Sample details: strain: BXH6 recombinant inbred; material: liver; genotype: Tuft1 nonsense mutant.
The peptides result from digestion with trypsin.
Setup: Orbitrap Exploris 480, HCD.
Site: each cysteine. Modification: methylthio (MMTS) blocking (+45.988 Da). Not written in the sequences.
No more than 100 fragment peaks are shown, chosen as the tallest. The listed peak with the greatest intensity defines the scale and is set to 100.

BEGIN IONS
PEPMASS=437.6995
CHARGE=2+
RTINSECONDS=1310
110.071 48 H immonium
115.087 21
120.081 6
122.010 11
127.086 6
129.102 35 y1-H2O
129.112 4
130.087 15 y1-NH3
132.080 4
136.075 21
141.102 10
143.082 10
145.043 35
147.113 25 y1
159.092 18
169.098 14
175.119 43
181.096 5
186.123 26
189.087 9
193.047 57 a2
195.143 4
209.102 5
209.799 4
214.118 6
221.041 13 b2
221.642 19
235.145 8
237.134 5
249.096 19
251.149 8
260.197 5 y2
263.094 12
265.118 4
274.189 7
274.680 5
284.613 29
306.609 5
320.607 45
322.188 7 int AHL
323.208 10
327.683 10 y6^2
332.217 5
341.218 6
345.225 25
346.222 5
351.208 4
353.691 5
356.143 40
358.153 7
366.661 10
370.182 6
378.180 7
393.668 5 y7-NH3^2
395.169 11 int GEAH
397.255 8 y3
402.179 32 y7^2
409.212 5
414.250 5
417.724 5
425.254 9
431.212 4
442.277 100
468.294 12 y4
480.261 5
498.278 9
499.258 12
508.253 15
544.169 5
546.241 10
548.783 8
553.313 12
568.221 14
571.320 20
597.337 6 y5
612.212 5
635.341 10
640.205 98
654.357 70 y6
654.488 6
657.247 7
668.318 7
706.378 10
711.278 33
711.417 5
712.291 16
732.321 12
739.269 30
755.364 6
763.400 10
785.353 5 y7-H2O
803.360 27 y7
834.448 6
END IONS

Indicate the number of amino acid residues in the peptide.
It contains 8 residues.

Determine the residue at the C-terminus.
Lysine (K).

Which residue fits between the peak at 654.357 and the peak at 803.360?
Between the peaks lies a gap of 149.003, matching cysteine (C) with methylthio (MMTS) blocking, for which the residue mass is 148.997.

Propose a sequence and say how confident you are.
ACGEAHLK - firm

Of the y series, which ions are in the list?
y1, y2, y3, y4, y5, y6 and y7.

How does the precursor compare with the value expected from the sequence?
m/z calculated: 437.6991. Resulting error: +0.9 ppm.

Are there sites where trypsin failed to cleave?
Missed sites: 0.